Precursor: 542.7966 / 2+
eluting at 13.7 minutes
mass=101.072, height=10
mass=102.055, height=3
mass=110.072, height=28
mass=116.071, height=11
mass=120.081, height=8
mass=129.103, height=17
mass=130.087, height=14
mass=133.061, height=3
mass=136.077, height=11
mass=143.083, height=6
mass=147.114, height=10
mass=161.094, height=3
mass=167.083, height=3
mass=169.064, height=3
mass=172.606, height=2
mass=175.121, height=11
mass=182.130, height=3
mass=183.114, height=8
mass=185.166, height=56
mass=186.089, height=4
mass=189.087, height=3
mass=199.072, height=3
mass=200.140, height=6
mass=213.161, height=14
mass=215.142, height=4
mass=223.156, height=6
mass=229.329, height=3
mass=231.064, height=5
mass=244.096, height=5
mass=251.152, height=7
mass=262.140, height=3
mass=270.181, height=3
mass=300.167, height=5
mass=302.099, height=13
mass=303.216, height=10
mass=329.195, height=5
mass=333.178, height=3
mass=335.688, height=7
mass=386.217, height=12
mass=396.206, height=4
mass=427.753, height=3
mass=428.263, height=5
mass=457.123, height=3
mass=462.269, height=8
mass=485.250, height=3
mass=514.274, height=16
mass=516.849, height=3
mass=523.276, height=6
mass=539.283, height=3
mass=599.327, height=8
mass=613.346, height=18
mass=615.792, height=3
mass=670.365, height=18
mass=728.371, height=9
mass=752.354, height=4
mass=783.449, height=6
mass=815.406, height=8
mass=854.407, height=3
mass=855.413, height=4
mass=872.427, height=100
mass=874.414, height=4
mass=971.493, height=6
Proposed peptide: LVGSDVGQGPR 90%
Modifications: none
Precursor error: +10.5 ppm
Measured neutral mass: 1083.579 Da
Assigned peaks: 101.072 immonium Q, 175.121 y1, 185.166 a2, 186.089 internal GQ, 213.161 b2, 270.181 b3, 329.195 y3, 514.274 y5, 613.346 y6, 728.371 y7, 815.406 y8, 854.407 y9-H2O, 872.427 y9, 971.493 y10

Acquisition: Origin (species): Saccharomyces cerevisiae. Percoll-gradient purified mitochondria from YPGlyA-grown cells, guanidine lysis, acetone precipitation, tryptic digestion; Evosep One with Orbitrap Exploris 480, DDA positive mode; searches include phosphoadenosine (HKSTY) and phosphorylation variable modifications. Experimental condition: material: mitochondria; genotype: fmp40 deletion; method: Orbitrap Exploris 480, DDA positive mode. Cleaved with trypsin. Fragmented using HCD.